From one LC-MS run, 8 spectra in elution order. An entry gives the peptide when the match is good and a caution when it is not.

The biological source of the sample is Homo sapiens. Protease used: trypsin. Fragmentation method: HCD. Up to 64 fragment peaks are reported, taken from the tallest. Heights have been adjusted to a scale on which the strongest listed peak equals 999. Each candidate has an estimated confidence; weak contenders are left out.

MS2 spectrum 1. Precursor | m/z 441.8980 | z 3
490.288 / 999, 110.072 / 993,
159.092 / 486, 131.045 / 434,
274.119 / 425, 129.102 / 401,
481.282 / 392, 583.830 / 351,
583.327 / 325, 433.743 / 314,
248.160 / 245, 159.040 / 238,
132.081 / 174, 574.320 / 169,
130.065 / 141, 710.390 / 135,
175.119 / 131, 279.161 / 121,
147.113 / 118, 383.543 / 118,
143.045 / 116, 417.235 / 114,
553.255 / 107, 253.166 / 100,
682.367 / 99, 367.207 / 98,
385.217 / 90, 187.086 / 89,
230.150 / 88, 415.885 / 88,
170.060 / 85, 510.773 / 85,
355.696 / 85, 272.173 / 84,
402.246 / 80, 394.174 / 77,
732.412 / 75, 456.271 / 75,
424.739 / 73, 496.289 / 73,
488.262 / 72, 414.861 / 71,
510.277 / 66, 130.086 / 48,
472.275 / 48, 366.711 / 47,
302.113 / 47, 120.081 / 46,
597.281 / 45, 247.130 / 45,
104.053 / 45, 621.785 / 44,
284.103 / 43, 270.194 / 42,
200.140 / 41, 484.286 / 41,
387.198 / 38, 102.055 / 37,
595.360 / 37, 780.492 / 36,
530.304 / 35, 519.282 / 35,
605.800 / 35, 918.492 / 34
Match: (carb)-DWLRPEVHTK
How sure: confident
Fragment annotation: 490.29 y8++ | 110.07 imm(H) | 159.09 imm(W) | 131.05 a1 | 129.10 y1-H2O | 481.28 y8-H2O++ | 583.83 y9++ isotope | 583.33 y9++ | 433.74 y7++ | 248.16 y2 | 159.04 b1 | 574.32 y9-H2O++ | 710.39 y6 | 147.11 y1 | 367.21 y3-H2O | 385.22 y3 | 230.15 y2-H2O | 355.70 y6++ | 456.27 int. WLR | 424.74 y7-H2O++ | 496.29 int. LRPE | 130.09 y1-NH3 | 597.28 b4-NH3 | 270.19 int. LR | 484.29 y4 | 102.06 imm(E)

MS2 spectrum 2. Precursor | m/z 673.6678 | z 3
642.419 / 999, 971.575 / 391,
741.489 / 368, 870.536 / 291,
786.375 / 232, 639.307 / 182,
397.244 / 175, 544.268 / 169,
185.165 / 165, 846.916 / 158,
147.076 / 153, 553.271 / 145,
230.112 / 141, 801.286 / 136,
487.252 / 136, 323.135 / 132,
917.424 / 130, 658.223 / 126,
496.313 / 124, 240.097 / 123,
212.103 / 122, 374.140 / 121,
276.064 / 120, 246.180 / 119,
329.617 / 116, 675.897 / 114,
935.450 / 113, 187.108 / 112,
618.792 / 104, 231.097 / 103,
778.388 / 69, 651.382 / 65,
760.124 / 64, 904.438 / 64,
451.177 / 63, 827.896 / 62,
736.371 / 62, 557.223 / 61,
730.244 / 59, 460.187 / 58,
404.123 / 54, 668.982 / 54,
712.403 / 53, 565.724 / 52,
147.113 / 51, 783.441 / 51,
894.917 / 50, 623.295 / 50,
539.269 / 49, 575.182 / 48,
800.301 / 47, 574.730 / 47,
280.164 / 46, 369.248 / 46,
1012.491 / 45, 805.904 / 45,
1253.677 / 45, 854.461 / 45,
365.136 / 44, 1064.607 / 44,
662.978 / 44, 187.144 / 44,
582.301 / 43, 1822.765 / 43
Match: C(cam)DQGNTAATQTEVPSLVVK picked at isotope +1
How sure: probable
Fragment annotation: 642.42 y6 | 971.58 y9 | 741.49 y7 | 870.54 y8 | 397.24 int. VPSL | 801.29 b8-NH3 | 658.22 b6-H2O | 496.31 int. PSLVV | 276.06 b2 | 246.18 y2 | 730.24 b7-NH3 | 404.12 b3 | 147.11 y1 | 575.18 b5 | 800.30 b8-H2O

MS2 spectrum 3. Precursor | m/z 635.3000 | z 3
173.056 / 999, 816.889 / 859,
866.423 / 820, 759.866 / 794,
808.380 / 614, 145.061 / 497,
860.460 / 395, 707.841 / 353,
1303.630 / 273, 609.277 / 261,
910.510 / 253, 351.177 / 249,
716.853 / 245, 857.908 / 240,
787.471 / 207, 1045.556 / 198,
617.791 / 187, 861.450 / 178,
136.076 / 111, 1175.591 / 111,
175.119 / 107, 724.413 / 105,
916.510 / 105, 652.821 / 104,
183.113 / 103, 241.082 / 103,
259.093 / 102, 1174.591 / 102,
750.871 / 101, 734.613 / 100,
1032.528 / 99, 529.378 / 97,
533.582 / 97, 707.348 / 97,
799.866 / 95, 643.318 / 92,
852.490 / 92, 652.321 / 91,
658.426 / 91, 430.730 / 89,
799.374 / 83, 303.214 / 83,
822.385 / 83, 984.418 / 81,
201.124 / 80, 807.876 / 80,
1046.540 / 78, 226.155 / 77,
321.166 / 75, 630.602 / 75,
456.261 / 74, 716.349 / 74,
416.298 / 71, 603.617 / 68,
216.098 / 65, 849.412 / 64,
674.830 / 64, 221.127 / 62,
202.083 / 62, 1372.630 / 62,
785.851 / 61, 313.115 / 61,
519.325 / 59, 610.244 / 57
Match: (carb)-EVNSQEEEEEELLRK
How sure: confident
Fragment annotation: 173.06 b1 | 816.89 y13++ | 866.42 y14++ | 759.87 y12++ | 808.38 y13-NH3++ | 145.06 a1 | 707.84 y11-NH3++ | 1303.63 y10 | 857.91 y14-NH3++ | 787.47 y6 | 1045.56 y8 | 1175.59 y9 isotope | 916.51 y7 | 652.82 y10++ isotope | 241.08 int. EE-H2O | 259.09 int. EE | 1174.59 y9 | 750.87 y12-H2O++ | 529.38 y4 | 707.35 y11-H2O++ | 643.32 y10-H2O++ | 652.32 y10++ | 658.43 y5 | 303.21 y2 | 807.88 y13-H2O++ | 716.35 y11++ | 416.30 y3 | 216.10 int. SQ | 202.08 int. NS

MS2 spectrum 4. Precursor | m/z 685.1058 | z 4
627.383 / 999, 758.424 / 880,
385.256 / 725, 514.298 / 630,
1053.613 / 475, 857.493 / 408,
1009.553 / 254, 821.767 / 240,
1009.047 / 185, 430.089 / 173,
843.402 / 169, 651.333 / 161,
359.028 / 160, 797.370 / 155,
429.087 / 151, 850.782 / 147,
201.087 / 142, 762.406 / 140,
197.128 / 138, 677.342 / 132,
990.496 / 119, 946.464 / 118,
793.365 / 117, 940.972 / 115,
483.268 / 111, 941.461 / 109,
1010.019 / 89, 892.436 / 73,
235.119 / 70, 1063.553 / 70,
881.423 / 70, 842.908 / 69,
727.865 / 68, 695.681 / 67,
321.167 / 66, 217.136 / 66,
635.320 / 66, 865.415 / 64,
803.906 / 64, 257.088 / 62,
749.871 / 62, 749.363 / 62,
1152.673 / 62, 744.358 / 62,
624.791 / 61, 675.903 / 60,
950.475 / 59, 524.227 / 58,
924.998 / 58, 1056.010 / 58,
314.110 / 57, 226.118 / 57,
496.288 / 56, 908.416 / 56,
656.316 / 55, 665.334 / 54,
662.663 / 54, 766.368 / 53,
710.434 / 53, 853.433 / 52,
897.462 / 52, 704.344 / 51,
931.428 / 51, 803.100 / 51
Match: (carb)-GSSGSSSKPAGADSTHKVPVVMLEPIR
How sure: probable
Fragment annotation: 627.38 y5 | 758.42 y6 | 385.26 y3 | 514.30 y4 | 1053.61 y9 | 857.49 y7 | 1009.55 y19++ isotope | 821.77 y24+++ | 1009.05 y19++ | 850.78 y25+++ | 197.13 int. VP | 990.50 b21++ | 793.37 b17++ | 257.09 b3-H2O | 1152.67 y10 | 925.00 y17++ | 1056.01 b22++ | 314.11 b4-H2O | 226.12 int. PAG | 496.29 y4-H2O | 704.34 b22+++

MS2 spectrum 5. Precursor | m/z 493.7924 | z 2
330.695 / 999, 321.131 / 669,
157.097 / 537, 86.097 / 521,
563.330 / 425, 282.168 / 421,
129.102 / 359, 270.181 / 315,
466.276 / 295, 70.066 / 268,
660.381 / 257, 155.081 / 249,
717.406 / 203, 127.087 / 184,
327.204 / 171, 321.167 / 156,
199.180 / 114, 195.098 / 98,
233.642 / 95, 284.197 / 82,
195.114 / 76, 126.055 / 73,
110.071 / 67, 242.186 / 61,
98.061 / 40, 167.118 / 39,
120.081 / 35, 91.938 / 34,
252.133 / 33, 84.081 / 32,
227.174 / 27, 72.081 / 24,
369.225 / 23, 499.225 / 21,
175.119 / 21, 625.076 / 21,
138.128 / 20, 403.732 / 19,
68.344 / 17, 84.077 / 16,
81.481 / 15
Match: (carb)-LLGPPPPPR
How sure: confident
Fragment annotation: 330.70 y6++ | 157.10 b1 | 86.10 imm(L/I) | 563.33 y5 | 282.17 y5++ | 129.10 a1 | 270.18 b2 | 466.28 y4 | 70.07 imm(P) | 660.38 y6 | 155.08 int. GP | 717.41 y7 | 127.09 int. GP-CO | 327.20 b3 | 233.64 y4++ | 195.11 int. PP | 242.19 a2 | 167.12 int. PP-CO | 252.13 int. GPP | 369.23 y3 | 175.12 y1

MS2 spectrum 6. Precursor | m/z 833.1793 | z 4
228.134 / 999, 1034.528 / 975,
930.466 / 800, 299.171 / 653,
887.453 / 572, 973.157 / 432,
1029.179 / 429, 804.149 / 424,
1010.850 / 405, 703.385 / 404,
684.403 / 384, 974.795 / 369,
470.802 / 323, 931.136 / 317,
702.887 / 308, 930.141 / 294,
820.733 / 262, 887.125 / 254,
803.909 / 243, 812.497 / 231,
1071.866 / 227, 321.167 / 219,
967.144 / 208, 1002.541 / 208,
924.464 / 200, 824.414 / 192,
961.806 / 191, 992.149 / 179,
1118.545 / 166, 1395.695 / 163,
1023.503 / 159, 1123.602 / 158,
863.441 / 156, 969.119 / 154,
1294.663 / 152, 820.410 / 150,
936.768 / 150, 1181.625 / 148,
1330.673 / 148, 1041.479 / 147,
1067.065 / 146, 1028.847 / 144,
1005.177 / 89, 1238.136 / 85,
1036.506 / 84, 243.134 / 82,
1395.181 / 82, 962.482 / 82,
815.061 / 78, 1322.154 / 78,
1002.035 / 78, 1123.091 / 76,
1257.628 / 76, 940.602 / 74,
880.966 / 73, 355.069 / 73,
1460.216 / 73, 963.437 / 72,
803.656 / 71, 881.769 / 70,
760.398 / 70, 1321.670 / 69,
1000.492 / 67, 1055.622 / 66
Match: VQALEEANNDLENKIQDWYDKKGPAAIQK picked at isotope +1
How sure: likely
Not ruled out: VQALEEANNDLEN(deam)KIQDWYDKKGPAAIQK - unlikely
Fragment annotation, assuming the first: 228.13 b2 | 1034.53 y27+++ | 299.17 b3 | 887.45 y23+++ isotope | 973.16 y25+++ | 1010.85 y26+++ | 703.39 y12++ isotope | 684.40 y7 | 470.80 y9++ | 702.89 y12++ | 930.14 y24+++ | 887.13 y23+++ | 812.50 y8 | 1002.54 y17++ isotope | 824.41 y14++ | 1123.60 y19++ isotope | 863.44 y22+++ | 1294.66 y22++ | 243.13 int. LE | 1002.04 y17++ | 1123.09 y19++ | 940.60 y9 | 880.97 y15++ | 760.40 y13++ | 1321.67 y23-NH3++ | 1055.62 y10

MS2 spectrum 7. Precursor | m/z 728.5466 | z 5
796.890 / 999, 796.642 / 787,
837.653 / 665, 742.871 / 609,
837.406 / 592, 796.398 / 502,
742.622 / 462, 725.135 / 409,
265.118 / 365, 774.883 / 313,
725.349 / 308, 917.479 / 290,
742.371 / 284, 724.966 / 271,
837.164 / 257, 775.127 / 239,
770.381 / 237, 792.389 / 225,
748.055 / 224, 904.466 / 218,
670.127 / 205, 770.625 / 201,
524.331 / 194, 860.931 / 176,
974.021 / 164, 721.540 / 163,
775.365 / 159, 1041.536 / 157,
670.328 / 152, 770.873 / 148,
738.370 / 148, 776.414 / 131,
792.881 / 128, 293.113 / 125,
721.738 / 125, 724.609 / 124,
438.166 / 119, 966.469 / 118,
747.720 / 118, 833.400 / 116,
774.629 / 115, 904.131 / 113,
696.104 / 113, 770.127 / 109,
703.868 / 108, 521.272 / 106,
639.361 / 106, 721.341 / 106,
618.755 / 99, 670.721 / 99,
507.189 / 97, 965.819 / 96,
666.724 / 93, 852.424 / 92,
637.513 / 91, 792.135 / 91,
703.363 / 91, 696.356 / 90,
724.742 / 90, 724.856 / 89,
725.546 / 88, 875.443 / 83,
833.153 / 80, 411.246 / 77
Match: EYYSEADASHC(cam)IHQILESVNHIHQHDIVHR picked at isotope +1
How sure: probable
Fragment annotation: 265.12 a2 | 917.48 y15++ | 904.47 y7 | 524.33 y4 | 860.93 y14++ | 974.02 y16++ | 1041.54 y8 | 776.41 y6 | 293.11 b2 | 438.17 b3-H2O | 703.87 y11++ isotope | 521.27 y8++ | 639.36 y5 | 965.82 y24+++ | 852.42 y14-NH3++ | 703.36 y11++ | 724.74 parent-H2O^5 | 411.25 y3

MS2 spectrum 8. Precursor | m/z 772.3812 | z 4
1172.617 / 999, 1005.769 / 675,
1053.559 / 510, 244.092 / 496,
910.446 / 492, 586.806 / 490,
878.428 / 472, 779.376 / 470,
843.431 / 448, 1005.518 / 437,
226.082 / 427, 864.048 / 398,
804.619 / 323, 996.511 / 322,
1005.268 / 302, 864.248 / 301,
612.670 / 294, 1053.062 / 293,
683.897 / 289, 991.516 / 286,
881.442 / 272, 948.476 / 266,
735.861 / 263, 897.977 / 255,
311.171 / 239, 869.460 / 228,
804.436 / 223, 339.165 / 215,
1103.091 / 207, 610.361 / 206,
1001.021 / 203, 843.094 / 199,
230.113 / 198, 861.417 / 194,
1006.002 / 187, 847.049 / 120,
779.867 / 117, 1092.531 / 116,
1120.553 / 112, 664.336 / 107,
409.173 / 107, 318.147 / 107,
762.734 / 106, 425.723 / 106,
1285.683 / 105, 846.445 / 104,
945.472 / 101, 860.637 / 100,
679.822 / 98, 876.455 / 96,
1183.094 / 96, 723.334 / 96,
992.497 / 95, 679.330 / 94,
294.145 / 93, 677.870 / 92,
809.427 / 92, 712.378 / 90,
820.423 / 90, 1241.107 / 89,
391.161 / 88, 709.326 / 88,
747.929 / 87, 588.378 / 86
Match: ENLSDYC(cam)VLGQRPMHLPNMNQLASLGK picked at isotope +1
How sure: probable
Not ruled out: ENLSDYC(cam)VLGQ(deam)RPMHLPNMNQLASLGK - unlikely
Fragment annotation, assuming the first: 1172.62 y11 | 1053.56 y19++ isotope | 244.09 b2 | 910.45 y24+++ | 586.81 y11++ | 843.43 y22+++ isotope | 226.08 b2-H2O | 996.51 y18++ | 1053.06 y19++ | 881.44 y23+++ | 339.17 b3-H2O | 843.09 y22+++ | 1285.68 y12 | 709.33 b12-H2O++ | 588.38 y6